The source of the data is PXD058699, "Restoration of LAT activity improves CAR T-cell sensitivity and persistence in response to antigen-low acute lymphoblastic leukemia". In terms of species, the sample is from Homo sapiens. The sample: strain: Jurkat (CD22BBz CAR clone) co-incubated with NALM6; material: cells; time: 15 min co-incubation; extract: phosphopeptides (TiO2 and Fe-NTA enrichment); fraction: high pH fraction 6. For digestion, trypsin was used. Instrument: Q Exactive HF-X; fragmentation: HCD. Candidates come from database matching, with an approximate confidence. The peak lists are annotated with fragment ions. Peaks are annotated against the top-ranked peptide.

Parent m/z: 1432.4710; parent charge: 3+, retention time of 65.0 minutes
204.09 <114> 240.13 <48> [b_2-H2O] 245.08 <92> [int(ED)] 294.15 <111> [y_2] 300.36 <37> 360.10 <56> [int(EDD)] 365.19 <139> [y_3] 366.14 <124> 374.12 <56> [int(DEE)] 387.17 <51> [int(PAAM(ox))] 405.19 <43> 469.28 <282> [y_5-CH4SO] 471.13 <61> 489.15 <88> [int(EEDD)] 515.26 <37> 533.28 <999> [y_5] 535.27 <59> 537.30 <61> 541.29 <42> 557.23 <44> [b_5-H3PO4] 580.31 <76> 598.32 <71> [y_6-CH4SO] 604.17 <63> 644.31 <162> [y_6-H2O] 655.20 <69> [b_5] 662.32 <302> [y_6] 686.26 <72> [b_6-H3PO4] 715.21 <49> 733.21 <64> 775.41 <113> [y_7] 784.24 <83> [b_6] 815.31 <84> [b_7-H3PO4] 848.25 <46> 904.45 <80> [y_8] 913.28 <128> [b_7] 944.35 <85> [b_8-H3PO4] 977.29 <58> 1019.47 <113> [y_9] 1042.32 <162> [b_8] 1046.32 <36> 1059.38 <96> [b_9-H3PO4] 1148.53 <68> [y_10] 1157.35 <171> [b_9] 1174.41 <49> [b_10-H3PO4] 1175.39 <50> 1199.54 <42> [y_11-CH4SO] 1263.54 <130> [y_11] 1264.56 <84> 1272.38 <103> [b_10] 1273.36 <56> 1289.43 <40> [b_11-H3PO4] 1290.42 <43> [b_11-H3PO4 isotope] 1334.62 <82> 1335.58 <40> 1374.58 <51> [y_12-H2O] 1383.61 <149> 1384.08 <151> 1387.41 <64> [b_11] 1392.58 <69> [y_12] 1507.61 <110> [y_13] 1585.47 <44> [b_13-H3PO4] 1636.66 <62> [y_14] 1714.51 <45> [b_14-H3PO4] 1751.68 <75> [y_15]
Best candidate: KEDS(ph)DEEEDDDS(ph)EEDEEDDEDEDEDEDEIEPAAM(ox)K
Probability correct: 99%
PTMs: phosphorylation on S4, phosphorylation on S12 and oxidation on M34
Formula: C158H233N37O97P2S
Theoretical neutral mass: 4294.3633 Da
Matched intensity: 75%
Backbone bonds with an ion: 20 of 34
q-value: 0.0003
Source protein: Nucleolin (NCL, P19338)
Species: Homo sapiens
Order taken from the database: K1-D5, S12-E20, P31-A32, M34-K35